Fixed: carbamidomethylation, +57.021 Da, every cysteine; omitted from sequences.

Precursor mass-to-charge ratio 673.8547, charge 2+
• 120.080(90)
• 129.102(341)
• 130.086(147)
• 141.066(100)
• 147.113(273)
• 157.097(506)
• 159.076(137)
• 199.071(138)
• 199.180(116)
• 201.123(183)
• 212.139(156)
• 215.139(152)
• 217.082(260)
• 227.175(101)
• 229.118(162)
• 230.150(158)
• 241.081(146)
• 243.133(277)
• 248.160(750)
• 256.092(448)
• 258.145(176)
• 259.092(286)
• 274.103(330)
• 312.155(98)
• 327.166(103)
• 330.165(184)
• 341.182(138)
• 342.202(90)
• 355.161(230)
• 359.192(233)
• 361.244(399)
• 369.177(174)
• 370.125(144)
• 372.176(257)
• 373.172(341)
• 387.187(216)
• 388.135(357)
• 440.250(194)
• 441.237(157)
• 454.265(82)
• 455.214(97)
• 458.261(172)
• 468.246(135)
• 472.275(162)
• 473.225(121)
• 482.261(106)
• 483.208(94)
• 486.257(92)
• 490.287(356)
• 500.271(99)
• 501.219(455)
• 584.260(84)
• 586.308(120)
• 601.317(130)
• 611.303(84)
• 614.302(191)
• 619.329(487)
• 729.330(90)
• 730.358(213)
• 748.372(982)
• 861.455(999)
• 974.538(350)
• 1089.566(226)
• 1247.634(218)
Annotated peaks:
  861.455 y7
  748.372 y6
  248.160 y2
  157.097 b2
  619.329 y5
  501.219 internal-LEEE
  256.092 internal-GTD-H2O
  361.244 y3
  388.135 internal-EEE
  490.287 y4
  974.538 y8
  129.102 a2
  373.172 b4
  274.103 internal-GTD
  259.092 internal-EE
  243.133 internal-LE
  147.113 y1
  217.082 internal-TD
  372.176 internal-LEE
  355.161 b4-H2O
  1089.566 y9
  1247.634 y11
  387.187 internal-GTDL
  730.358 y6-H2O
  330.165 internal-TDL
  201.123 internal-DL-CO
  258.145 b3
  458.261 a5
  229.118 internal-DL
  472.275 y4-H2O
  230.150 a3
  215.139 internal-IT
  130.086 y1-NH3
  241.081 internal-EE-H2O
  370.125 internal-EEE-H2O
  199.071 internal-TD-H2O
  159.076 internal-GT
  468.246 b5-H2O
  601.317 y5-H2O
  473.225 internal-EEIT
  199.180 internal-LL-CO
  227.175 internal-LL
  141.066 internal-GT-H2O
  312.155 internal-TDL-H2O
  486.257 b5
  342.202 internal-DLL
Top candidate: VGTDLLEEEITK
Estimated confidence: 0.99
PTMs: none; Error: -2.1 ppm; From protein: Elongation factor 1-delta (EEF1D, P29692); Organism: Homo sapiens

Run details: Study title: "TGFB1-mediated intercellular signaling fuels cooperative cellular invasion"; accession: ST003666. The sample was prepared from Homo sapiens. Experimental condition: material: conditioned medium; strain: leader subpopulation. Peptides were generated by digestion with trypsin. Spectra were recorded on Thermo Orbitrap Fusion Lumos Tribrid using HCD fragmentation.